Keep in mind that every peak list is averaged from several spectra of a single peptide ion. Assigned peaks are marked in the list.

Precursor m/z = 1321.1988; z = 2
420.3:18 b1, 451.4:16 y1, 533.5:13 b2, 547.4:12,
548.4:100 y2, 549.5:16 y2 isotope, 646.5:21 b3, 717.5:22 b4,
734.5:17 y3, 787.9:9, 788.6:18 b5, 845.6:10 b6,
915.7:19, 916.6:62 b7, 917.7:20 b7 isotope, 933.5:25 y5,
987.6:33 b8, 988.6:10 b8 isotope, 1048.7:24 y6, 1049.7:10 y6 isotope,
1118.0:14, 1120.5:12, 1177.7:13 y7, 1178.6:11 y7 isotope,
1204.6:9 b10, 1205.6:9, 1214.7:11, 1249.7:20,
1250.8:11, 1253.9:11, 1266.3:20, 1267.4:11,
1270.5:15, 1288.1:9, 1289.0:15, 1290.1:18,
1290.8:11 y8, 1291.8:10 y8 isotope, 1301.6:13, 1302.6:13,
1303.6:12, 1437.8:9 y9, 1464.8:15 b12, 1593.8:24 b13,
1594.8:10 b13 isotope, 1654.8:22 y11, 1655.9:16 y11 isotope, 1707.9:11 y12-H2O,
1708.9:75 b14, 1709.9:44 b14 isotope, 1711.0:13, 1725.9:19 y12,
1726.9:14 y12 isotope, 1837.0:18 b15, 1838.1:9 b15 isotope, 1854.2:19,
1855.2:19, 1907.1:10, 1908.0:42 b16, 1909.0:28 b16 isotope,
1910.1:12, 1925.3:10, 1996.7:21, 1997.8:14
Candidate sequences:
#1 (itraq8)-DLIAAGAAGC(cam)FLEDQAWPK(itraq8) (confidence 99%)
Molecular formula: C105[13C]14H185N29[15N]2O34S | Monoisotopic mass: 2640.3831 Da | Share of listed intensity explained: 69% | Bonds covered: 17 of 18 | Protein: Carboxyvinyl-carboxyphosphonate phosphorylmutase, chloroplastic (At1g77060, O49290) | Residues: 138-156 | Order not fixed by the main ion series: G9-C10

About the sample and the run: The sample comes from Arabidopsis thaliana. Fragmentation = CID. The fragment scans are low resolution (about ±0.5 m/z).